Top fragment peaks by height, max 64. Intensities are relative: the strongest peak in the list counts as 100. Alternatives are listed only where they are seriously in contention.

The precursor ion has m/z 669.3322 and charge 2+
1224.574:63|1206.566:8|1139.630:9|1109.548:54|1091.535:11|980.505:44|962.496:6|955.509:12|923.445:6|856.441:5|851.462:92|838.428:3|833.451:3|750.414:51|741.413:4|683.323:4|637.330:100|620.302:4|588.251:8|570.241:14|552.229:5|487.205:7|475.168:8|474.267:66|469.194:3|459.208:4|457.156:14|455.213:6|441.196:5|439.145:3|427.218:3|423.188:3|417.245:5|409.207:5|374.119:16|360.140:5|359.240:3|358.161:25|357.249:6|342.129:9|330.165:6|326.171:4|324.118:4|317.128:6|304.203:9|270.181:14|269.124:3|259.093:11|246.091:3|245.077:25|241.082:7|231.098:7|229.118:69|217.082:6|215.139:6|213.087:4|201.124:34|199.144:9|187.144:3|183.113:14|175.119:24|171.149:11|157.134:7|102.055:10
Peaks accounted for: 637.330: y5; 851.462: y7; 229.118: b2; 474.267: y4; 1224.574: y10; 1109.548: y9; 750.414: y6; 980.505: y8; 201.124: a2; 358.161: b3; 245.077: int DE; 175.119: y1; 374.119: int DEE; 570.241: b5-H2O; 1091.535: y9-H2O; 259.093: int EE; 102.055: imm. E; 342.129: int EET-H2O; 475.168: int DEET; 588.251: b5; 1206.566: y10-H2O; 231.098: int ET; 487.205: b4; 241.082: int EE-H2O; 217.082: int DE-CO; 962.496: y8-H2O; 215.139: int TL; 330.165: a3; 417.245: y3; 360.140: int EET; 459.208: a4; 213.087: int ET-H2O; 683.323: b6-H2O; 620.302: y5-NH3; 187.144: int TL-CO; 469.194: b4-H2O; 833.451: y7-H2O
Best candidate: IDEETLYGIER 99%
Modified residues: none; Elemental formula: C58H92N14O22; Explained intensity: 82%; Bond coverage: 9 of 10; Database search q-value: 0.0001; From protein: Dihydroxy-acid dehydratase (ilvD, P74689); Position in protein: 176-186; Protein's organism: Synechocystis sp.; Neutral mass: 1336.650 Da

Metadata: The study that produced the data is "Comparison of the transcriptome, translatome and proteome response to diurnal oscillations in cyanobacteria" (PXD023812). Organism of origin: Synechocystis sp. PCC 6803 substr. GT-I. Sample details: strain: PCC 6803 substrain GT-I; material: cells; medium: BG-11; setting: turbidostat photobioreactor, artificial day-night light regime, 7% CO2. Peptides were produced with trypsin as the protease. Mass spectrometer: Q Exactive HF. Fragmentation method: HCD.